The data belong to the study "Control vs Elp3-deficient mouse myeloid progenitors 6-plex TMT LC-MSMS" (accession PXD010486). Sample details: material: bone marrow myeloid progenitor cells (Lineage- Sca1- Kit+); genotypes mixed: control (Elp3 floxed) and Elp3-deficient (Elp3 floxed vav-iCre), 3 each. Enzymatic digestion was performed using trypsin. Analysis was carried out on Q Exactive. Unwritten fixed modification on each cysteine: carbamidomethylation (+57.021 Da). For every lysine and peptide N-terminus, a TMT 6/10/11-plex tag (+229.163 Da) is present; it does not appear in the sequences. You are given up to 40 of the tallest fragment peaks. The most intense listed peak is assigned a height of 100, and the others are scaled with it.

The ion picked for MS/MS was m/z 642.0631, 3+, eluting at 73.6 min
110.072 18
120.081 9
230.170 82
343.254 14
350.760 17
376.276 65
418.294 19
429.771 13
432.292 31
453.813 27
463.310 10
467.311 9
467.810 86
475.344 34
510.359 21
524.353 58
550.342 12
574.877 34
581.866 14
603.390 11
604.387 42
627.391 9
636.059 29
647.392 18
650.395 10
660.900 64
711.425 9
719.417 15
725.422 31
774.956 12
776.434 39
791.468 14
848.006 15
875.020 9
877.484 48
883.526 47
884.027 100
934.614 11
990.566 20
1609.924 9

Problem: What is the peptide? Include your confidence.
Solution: LKYALTGDEVK, confident

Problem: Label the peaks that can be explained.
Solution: 376.276 y1; 475.344 y2; 604.387 y3; 719.417 y4; 776.434 y5; 877.484 y6; 990.566 y7; 791.468 y10++; 343.254 b1; 350.760 b2++; 432.292 b3++; 934.614 b4; 467.810 b4++; 524.353 b5++; 574.877 b6++; 603.390 b7++; 660.900 b8++; 725.422 b9++; 774.956 b10++; 636.059 precursor-H2O+++; 230.170 tag ion

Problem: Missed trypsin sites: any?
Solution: Yes, 1; the enzyme did not cut after K2.